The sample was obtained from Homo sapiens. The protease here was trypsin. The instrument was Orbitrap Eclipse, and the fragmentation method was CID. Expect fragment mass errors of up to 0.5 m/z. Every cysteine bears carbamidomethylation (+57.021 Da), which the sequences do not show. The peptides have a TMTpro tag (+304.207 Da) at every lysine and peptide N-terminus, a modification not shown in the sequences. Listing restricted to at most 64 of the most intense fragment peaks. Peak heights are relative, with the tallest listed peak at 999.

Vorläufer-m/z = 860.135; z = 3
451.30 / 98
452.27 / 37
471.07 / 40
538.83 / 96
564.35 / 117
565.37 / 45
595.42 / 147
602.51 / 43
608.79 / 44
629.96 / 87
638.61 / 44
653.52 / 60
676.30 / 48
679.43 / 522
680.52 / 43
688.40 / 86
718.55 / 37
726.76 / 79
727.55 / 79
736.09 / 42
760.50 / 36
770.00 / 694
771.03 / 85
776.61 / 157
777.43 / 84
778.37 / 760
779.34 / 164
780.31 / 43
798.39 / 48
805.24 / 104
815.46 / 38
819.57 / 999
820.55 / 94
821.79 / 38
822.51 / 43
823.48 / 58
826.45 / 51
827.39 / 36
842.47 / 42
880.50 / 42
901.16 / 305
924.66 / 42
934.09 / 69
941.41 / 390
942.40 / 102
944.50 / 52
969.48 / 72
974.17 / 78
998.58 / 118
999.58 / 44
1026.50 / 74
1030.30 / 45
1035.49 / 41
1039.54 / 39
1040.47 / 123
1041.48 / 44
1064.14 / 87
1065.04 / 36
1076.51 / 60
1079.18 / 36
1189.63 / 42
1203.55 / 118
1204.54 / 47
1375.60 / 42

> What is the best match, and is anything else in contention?
EEIFGPVLSVYVYPDDK
Confidence in the match: very high, 99%

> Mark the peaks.
819.57 [b12^2]; 778.37 [y4]; 770.00 [b11^2]; 679.43 [b10-18^2]; 941.41 [y5]; 901.16 [b13^2]; 779.34 [y4 isotope]; 595.42 [b8^2]; 1040.47 [y6]; 1203.55 [y7]; 942.40 [y5 isotope]; 451.30 [y1]; 538.83 [b7^2]; 1064.14 [y16-18^2]; 629.96 [b9-18^2]; 688.40 [b10^2]; 1076.51 [b7]; 823.48 [b4]; 676.30 [b3]; 1204.54 [y7 isotope]; 1041.48 [y6 isotope]; 1189.63 [b8]; 880.50 [b5]; 452.27 [y1 isotope]

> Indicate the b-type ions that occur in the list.
b3, b4, b5, b7, b8, b10, b11, b12 and b13.